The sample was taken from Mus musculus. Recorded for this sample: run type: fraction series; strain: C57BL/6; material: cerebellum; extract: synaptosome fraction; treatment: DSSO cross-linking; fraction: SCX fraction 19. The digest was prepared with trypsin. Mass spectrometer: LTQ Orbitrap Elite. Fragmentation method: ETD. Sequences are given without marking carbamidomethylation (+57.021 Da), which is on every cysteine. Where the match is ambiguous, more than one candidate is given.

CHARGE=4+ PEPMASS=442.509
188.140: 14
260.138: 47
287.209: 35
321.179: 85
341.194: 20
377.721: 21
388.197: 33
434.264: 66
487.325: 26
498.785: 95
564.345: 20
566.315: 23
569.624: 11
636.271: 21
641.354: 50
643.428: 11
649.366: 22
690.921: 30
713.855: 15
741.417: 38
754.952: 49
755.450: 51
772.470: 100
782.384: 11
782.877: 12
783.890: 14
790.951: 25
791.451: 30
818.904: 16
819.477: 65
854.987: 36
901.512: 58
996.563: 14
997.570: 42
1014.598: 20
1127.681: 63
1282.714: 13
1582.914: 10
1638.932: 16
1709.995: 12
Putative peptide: LGVSIREELLRPQEK
Estimated probability: 99%
PTMs: none
Calculated monoisotopic mass: 1766.0050 Da
Bond coverage: 11 of 14
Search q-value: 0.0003
Observed mass: 1766.007 Da
Residues the ladder does not order: L1-G2, S4-I5, R11-P12
Matched peaks: c2 188.14, z2 260.14, c3 287.21, z5^2 321.18, z6^2 377.72, z3 388.20, z7^2 434.26, c5 487.33, z8^2 498.79, c10^2 564.35, z5 641.35, c6 643.43, c12^2 690.92, z12^2 741.42, c13^2 754.95, c13^2 iso1 755.45, c7 772.47, z13^2 790.95, z13^2 iso1 791.45, c14^2 819.48, c8 901.51, z8 996.56, z8+H 997.57, c9 1014.60, c10 1127.68, z10+H 1282.71, z14+H 1638.93